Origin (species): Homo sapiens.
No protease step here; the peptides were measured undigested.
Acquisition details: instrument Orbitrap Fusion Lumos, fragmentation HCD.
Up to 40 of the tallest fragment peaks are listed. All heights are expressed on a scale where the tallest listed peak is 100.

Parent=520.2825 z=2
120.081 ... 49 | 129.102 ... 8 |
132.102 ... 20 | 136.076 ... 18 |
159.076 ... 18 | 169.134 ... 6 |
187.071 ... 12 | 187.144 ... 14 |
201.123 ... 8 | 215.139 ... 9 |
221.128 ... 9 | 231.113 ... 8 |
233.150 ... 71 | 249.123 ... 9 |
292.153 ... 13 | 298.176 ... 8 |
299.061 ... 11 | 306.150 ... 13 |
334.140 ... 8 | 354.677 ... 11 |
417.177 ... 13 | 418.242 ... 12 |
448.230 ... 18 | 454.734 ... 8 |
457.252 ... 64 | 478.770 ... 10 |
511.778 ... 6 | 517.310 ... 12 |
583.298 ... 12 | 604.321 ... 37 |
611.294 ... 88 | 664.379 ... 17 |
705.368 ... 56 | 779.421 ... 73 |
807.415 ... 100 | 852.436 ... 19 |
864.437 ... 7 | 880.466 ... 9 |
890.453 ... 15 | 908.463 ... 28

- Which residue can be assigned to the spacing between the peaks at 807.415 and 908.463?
  The difference is 101.048, which corresponds to threonine (T), residue mass 101.048.

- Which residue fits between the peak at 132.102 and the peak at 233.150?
  The observed gap, 101.048, agrees with the residue mass of threonine (T), 101.048.

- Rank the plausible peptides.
  - RQYYPVTI [confident]

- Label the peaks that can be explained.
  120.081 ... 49 [unknown] | 129.102 ... 8 [unknown] |
132.102 ... 20 [y1] | 136.076 ... 18 [Imm-Y] |
159.076 ... 18 [unknown] | 169.134 ... 6 [unknown] |
187.071 ... 12 [unknown] | 187.144 ... 14 [unknown] |
201.123 ... 8 [internal-VT] | 215.139 ... 9 [y2-H2O] |
221.128 ... 9 [unknown] | 231.113 ... 8 [unknown] |
233.150 ... 71 [y2] | 249.123 ... 9 [unknown] |
292.153 ... 13 [unknown] | 298.176 ... 8 [internal-PVT] |
299.061 ... 11 [unknown] | 306.150 ... 13 [b4^2+] |
334.140 ... 8 [unknown] | 354.677 ... 11 [b5^2+] |
417.177 ... 13 [unknown] | 418.242 ... 12 [unknown] |
448.230 ... 18 [b3] | 454.734 ... 8 [b7^2+] |
457.252 ... 64 [unknown] | 478.770 ... 10 [unknown] |
511.778 ... 6 [unknown] | 517.310 ... 12 [unknown] |
583.298 ... 12 [a4] | 604.321 ... 37 [unknown] |
611.294 ... 88 [b4] | 664.379 ... 17 [unknown] |
705.368 ... 56 [unknown] | 779.421 ... 73 [a6] |
807.415 ... 100 [b6] | 852.436 ... 19 [unknown] |
864.437 ... 7 [unknown] | 880.466 ... 9 [a7] |
890.453 ... 15 [b7-H2O] | 908.463 ... 28 [b7]

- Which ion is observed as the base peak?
  Peak at m/z 807.415, assigned b6: the first 6 residues (RQYYPV), charge 1+.

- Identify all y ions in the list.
  y1 and y2.

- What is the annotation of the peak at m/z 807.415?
  The peak at m/z 807.415 belongs to b6, i.e. the first 6 residues (RQYYPV), charge 1+.

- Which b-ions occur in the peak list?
  b3, b4, b5, b6 and b7.